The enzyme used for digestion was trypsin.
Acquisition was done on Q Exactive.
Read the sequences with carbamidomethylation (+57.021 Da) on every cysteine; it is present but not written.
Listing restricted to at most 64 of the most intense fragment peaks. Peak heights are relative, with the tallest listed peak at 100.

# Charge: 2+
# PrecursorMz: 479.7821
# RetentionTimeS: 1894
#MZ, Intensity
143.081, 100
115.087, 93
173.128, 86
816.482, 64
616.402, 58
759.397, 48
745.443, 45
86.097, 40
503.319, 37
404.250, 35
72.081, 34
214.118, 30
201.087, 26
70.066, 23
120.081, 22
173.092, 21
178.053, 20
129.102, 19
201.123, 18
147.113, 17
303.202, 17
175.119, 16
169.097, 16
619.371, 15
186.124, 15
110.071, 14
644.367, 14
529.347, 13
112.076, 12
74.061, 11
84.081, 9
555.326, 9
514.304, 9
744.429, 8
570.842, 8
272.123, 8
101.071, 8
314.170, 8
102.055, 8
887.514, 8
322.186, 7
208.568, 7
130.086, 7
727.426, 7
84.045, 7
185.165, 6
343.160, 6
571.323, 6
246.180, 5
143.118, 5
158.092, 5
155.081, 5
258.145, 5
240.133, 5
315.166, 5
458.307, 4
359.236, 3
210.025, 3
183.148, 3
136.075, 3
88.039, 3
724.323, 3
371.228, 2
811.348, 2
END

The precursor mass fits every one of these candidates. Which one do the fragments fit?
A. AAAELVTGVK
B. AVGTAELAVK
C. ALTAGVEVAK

The answer is A, AAAELVTGVK.

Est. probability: 0.99
Explained peaks: 72.081 immonium V; 74.061 immonium T; 84.045 immonium E-H2O; 84.081 immonium K-NH3; 86.097 immonium L/I; 102.055 immonium E; 115.087 a2; 129.102 y1-H2O; 130.086 y1-NH3; 143.081 b2; 147.113 y1; 173.092 int AE-CO; 186.124 a3; 201.087 int AE; 214.118 b3; 240.133 int VTG-H2O; 246.180 y2; 258.145 int VTG; 272.123 int AAE; 303.202 y3; 314.170 int AEL; 315.166 a4; 343.160 b4; 371.228 int LVTG; 404.250 y4; 503.319 y5; 616.402 y6; 727.426 y7-H2O; 745.443 y7; 816.482 y8; 887.514 y9
Another precursor seems to contribute: TVDDAVALR [z=2] - 175.119 y1; 201.123 b2; 458.307 y4; 529.347 y5; 644.367 y6; 759.397 y7